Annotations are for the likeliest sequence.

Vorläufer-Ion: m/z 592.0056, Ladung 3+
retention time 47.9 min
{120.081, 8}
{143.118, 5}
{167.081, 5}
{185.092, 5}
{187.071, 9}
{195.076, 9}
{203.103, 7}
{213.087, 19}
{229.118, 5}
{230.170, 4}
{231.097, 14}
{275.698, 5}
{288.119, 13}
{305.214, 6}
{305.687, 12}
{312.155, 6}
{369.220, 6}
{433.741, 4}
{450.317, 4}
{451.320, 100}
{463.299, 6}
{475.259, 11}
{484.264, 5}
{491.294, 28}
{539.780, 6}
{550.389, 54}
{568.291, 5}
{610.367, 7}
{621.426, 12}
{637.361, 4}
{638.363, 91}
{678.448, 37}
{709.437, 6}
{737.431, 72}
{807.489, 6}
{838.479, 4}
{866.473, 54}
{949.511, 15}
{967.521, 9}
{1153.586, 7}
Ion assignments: 451.320 = y1+ +K[+304.2071], 550.389 = y2+ +V, 275.698 = y2++, 621.426 = y3+ +A, 678.448 = y4+ +G, 807.489 = y5+ +E, 491.294 = b1+ +[+304.2071]-W, 638.363 = b2+ +F, 737.431 = b3+ +V, 866.473 = b4+ +E, 967.521 = b5+ +T, 1153.586 = b7+ +EG, 949.511 = b5-H2O+, 463.299 = a1+, 610.367 = a2+, 709.437 = a3+, 838.479 = a4+, 187.071 = int. EG, 203.103 = int. ET-CO, 213.087 = int. ET-H2O, 229.118 = int. VE, 231.097 = int. ET, 288.119 = int. TEG, 120.081 = imm. F, 305.214 = cleaved tag
Ranking:
  [+304.2071]-WFVETEGAVK[+304.2071] (secure, 99%)
Mods: a TMTpro tag on the N-terminus and a TMTpro tag on K10 | Formula: C71[13C]14H130N14[15N]4O22 | Precursor error: -0.5 ppm | Bonds covered: 9 of 9 | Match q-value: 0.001 | Protein: Acetyl-CoA carboxylase 2 (Acacb, E9Q4Z2) | Neutral mass: 1772.995 Da | Residues the ladder does not order: none

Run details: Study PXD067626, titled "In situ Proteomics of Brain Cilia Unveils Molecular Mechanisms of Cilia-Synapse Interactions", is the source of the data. Organism of origin: Mus musculus. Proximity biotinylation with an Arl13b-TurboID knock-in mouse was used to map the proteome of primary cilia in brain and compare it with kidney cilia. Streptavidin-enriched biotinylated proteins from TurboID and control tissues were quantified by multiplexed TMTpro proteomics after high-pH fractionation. Digested with trypsin. The experiment used HCD for fragmentation.